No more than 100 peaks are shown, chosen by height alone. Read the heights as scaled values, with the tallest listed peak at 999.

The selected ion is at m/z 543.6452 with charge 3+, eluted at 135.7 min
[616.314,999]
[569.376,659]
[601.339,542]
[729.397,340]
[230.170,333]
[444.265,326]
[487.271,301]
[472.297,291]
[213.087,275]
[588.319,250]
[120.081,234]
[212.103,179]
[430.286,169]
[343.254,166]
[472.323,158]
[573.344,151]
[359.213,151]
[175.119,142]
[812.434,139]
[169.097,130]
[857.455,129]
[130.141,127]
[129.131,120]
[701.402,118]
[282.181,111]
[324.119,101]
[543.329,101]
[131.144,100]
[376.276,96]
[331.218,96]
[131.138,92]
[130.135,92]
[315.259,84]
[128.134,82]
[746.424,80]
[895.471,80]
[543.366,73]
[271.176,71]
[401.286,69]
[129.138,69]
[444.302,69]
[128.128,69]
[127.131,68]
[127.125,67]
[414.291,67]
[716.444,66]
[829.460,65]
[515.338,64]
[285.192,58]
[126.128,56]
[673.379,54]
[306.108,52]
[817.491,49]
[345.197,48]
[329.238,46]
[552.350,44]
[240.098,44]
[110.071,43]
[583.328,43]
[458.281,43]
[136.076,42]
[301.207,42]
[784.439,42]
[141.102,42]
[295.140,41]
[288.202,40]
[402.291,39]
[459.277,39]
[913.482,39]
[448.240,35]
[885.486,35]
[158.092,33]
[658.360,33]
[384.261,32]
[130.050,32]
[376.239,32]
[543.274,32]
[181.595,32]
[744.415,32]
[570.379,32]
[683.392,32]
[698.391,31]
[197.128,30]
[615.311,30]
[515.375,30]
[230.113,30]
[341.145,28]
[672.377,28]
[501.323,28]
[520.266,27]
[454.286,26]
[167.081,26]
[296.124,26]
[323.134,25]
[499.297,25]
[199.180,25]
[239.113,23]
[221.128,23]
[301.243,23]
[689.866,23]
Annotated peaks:
  569.38 y5
  601.34 b3
  230.17 intact tag
  472.30 b2
  120.08 immonium F
  343.25 b1
  472.32 y4
  573.34 a3
  175.12 y1
  812.43 b5
  130.14 reporter ion
  129.13 reporter ion
  282.18 internal PAI
  131.14 reporter ion
  131.14 reporter ion
  130.14 reporter ion
  315.26 a1
  128.13 reporter ion
  895.47 b6-18
  271.18 y2-17
  401.29 y3
  129.14 reporter ion
  444.30 a2
  128.13 reporter ion
  127.13 reporter ion
  127.13 reporter ion
  716.44 y6
  285.19 y5^2+
  126.13 reporter ion
  817.49 y7
  552.35 y5-17
  583.33 b3-18
  784.44 a5
  288.20 y2
  402.29 y3 13C
  913.48 b6
  885.49 a6
  158.09 y1-17
  384.26 y3-17
  570.38 y5 13C
  698.39 b4
  341.15 internal EPN
  454.29 b2-18
  323.13 internal EPN-18
Best candidate: [TMT6plex]-IEEPNTFPAILR
P(correct): 99%
Modifications: a TMT 6/10/11-plex tag on the N-terminus
Precursor mass error: +0.1 ppm
Explained intensity: 48%
Bond coverage: 11 of 11
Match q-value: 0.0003
Source protein: N-acetylglucosamine-6-sulfatase (GNS, A0A0B8RSW0)
Organism: Sus scrofa
Observed mass: 1627.914 Da
Stretches of unproven order: none

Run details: The sample under study is from Sus scrofa domesticus. The sample: material: lung tissue; tmt mix: control and hydrogen sulfide inhalation lung samples; fraction: fraction 4. Proteins were proteolysed with trypsin. Acquired on Orbitrap Fusion Lumos with HCD.